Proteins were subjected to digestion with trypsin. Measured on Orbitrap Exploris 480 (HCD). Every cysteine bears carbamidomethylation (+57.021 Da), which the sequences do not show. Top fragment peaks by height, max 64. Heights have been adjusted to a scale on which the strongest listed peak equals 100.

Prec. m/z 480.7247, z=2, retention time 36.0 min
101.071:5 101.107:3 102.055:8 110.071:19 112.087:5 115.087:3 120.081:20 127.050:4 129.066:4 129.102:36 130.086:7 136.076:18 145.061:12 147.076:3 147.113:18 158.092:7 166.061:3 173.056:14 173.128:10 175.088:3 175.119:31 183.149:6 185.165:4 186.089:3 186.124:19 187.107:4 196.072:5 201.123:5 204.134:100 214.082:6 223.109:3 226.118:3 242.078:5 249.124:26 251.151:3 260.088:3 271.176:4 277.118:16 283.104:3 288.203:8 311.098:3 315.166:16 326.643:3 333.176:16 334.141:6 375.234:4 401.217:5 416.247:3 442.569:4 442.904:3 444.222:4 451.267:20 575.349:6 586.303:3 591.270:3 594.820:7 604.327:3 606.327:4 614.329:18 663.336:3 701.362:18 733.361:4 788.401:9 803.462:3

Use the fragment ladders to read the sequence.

The precursor ion at m/z 480.7247 carries charge 2+, so its neutral mass is 959.435 Da.

y ladder, starting at 19.018 for water plus a proton, read from the C-terminus:
y1 175.119: +156.101 = R
y2 288.203: +113.084 = L/I
y3 451.267: +163.064 = Y
y4 614.329: +163.062 = Y
y5 701.362: +87.033 = S
y6 788.401: +87.039 = S
Gap from the last y ion to MH+: 172.04 = a gap consistent with D + G

b ions: N-terminus first, starting mass one proton (1.007):
b2 173.056: +172.049 = a gap consistent with D + G
b3 260.088: +87.032 = S

Result: {172.049}SSYYLR, incomplete where a mass is shown. Leu and Ile weigh the same, so both are written L.

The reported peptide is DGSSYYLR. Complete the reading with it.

DG accounts for the 172.049 gap (calc. 172.048).
The whole peptide comes to 959.435 Da, against 959.435 measured.

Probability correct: 0.99
Peak labels: 175.119 (y1), 288.203 (y2), 451.267 (y3), 614.329 (y4), 701.362 (y5), 788.401 (y6), 173.056 (b2), 260.088 (b3), 158.092 (y1-NH3), 271.176 (y2-NH3), 242.078 (b3-H2O), 145.061 (a2), 112.087 (imm. R-NH3), 136.076 (imm. Y)